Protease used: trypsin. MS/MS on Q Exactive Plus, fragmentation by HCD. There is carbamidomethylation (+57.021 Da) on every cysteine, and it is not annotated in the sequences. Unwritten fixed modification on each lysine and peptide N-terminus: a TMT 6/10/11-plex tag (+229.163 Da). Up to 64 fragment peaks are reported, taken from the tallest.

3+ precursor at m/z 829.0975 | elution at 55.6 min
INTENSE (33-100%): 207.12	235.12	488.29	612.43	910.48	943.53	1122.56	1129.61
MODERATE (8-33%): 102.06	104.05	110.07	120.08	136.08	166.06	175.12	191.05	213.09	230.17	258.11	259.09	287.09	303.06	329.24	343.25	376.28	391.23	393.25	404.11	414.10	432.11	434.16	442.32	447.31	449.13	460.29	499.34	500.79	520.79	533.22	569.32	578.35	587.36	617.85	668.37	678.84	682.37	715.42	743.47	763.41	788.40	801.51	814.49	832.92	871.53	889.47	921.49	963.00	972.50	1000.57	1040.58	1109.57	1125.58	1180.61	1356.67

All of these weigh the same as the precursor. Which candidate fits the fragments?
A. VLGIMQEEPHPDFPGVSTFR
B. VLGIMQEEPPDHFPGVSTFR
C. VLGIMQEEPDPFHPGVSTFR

It is A, VLGIMQEEPHPDFPGVSTFR.

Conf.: 0.99
Peak assignments:
- y10+, 1122.56
- b8+, 1129.61
- b4+, 612.43
- y8+, 910.48
- Imm-F, 120.08
- b10++, 682.37
- cleaved tag, 230.17
- b5+, 743.47
- y7+, 763.41
- Imm-H, 110.07
- y1+, 175.12
- b1+, 329.24
- y12++, 678.84
- b7+, 1000.57
- b2+, 442.32
- b12++, 788.40
- Imm-E, 102.06
- b6+, 871.53
- y12+, 1356.67
- Imm-M, 104.05
- b3+, 499.34